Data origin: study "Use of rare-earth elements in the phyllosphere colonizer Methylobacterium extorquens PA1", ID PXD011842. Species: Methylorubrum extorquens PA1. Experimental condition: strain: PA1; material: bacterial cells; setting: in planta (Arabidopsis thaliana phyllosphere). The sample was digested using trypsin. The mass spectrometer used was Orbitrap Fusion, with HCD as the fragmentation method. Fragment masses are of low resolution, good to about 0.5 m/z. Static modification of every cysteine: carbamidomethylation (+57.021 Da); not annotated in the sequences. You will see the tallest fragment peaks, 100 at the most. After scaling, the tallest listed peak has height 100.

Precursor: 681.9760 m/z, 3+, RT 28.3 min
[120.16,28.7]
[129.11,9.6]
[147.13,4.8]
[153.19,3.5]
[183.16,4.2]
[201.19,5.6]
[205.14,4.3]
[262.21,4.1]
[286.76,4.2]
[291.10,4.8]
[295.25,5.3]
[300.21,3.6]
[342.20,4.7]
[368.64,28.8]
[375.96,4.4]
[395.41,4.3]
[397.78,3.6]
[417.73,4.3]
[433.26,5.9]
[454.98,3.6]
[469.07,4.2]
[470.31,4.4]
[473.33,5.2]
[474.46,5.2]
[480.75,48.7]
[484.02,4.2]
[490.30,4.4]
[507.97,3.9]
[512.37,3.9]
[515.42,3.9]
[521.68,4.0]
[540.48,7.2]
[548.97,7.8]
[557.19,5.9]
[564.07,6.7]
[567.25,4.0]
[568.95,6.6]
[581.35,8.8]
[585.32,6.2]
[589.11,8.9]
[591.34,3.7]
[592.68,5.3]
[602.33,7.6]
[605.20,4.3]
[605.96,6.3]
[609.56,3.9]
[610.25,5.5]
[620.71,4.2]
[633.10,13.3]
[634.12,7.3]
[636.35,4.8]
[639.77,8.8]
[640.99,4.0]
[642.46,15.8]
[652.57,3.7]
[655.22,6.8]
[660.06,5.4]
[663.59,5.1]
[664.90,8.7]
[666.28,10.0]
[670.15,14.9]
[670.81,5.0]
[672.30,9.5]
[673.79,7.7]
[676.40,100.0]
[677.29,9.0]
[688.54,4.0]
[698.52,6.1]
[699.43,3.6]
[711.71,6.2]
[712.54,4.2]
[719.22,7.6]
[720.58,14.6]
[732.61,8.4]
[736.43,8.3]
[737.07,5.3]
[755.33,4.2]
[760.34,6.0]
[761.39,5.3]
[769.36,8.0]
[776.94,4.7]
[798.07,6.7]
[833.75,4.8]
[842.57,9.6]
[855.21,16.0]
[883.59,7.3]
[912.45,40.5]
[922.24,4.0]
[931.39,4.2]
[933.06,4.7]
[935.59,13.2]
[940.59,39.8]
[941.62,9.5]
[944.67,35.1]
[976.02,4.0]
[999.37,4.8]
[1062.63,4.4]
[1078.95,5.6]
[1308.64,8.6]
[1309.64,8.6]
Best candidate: FGGGGGGDRFGGGGGDRFGGGSR
Confidence in the match: 99%
Precursor mass error: +0.3 ppm
Intensity explained: 36%
Backbone bonds with an ion: 7 of 22
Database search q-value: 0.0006
Protein's organism: Methylorubrum extorquens
Observed mass: 2042.906 Da
Fragment ions: {"y7": 736.43, "y7++": 368.64, "y14++": 642.46, "y15++ +R": 720.58, "y15+++": 480.75, "b2 +FG": 205.14, "b7": 490.30, "b8 +D": 605.20, "b16": 1308.64, "b17++ +R": 732.61, "b22++": 935.59, "y22+++ or y14-H2O++": 633.10, "b20-NH3++ or y19-NH3++": 855.21, "precursor-H2O+++": 676.40, "immonium F": 120.16, "b16 iso1": 1309.64}